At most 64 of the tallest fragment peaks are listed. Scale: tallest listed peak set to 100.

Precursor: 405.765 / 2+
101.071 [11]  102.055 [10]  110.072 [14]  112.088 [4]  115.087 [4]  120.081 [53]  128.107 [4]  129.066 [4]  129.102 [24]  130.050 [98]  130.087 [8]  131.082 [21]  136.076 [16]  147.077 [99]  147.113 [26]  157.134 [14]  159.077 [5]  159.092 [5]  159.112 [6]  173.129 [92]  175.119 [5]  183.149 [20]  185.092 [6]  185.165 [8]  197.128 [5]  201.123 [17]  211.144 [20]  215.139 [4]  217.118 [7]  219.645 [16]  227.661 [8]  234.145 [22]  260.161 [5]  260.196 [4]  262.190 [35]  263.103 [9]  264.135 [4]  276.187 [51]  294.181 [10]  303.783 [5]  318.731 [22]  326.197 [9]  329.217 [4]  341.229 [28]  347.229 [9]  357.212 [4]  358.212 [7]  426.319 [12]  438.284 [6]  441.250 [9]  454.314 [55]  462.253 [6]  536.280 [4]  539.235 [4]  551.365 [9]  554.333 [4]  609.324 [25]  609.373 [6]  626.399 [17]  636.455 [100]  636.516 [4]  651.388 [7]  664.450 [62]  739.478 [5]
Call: ALRLPLQ - 99%
Modified residues: none
Molecular formula: C37H67N11O9
Matched intensity: 49%
Bond coverage: 6 of 6
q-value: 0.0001
From protein: Elongation factor 1-alpha (LOC116294151, A0A6P8HMH9)
Precursor neutral mass: 809.515 Da
Peptide ends: one end was not made by the enzyme
Order not shown by the fragments: none
Peak annotations: imm. Q at 101.07, imm. R-NH3 at 112.09, y1-H2O at 129.07, y1-NH3 at 130.05, y1 at 147.08, a2 at 157.13, b4 2+ at 227.66, y2 at 260.16, b5 2+ at 276.19, b3 at 341.23, y3 at 357.21, a4 at 426.32, b4 at 454.31, b5 at 551.37, y5-NH3 at 609.37, y5 at 626.40, a6 at 636.46, b6 at 664.45, y6 at 739.48

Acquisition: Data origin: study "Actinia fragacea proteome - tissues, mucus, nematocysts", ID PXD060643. The biological source of the sample is Actinia fragacea. Sample details: extract: SDT buffer protein extract, trypsin digest. The proteins were cleaved with trypsin. The mass spectrometer used was Q Exactive HF, with HCD as the fragmentation method.